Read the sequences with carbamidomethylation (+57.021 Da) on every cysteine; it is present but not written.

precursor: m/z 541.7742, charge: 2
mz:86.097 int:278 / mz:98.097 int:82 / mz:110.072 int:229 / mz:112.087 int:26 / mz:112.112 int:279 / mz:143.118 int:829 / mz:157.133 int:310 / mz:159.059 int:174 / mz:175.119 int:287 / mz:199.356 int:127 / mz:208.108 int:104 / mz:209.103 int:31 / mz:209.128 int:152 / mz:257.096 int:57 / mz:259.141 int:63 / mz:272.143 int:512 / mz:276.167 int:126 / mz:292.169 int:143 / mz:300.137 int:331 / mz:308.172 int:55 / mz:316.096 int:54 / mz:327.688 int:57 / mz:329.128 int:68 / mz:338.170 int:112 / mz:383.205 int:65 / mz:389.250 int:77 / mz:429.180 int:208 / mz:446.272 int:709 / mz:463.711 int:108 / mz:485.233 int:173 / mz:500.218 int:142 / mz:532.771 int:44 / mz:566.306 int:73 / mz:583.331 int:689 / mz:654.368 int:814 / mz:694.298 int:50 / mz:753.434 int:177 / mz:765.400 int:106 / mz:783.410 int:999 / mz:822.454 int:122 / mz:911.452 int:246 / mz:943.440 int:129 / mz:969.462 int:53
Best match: (+26)-LCEAHGITR
Estimated confidence: 0.90
Matched intensity: 70%
Backbone bonds with an ion: 8 of 8
Order not shown by the fragments: none
Explained peaks:
* 86.10 = immonium L/I
* 110.07 = immonium H
* 112.09 = immonium R-NH3
* 112.11 = a1+
* 175.12 = y1+
* 209.10 = int. AH
* 259.14 = y2-NH3+
* 272.14 = a2+
* 276.17 = y2+
* 292.17 = y5++
* 300.14 = b2+
* 308.17 = int. HGI
* 327.69 = y6++
* 383.21 = y7-H2O++
* 389.25 = y3+
* 429.18 = b3+
* 446.27 = y4+
* 463.71 = y8-NH3++
* 500.22 = b4+
* 532.77 = precursor-H2O++
* 566.31 = y5-NH3+
* 583.33 = y5+
* 654.37 = y6+
* 694.30 = b6+
* 765.40 = y7-H2O+
* 783.41 = y7+
* 943.44 = y8+

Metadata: Sample species: Rattus norvegicus. Recorded for this sample: method: nanoLC-MS/MS, data-dependent acquisition, label-free. Digestion: trypsin.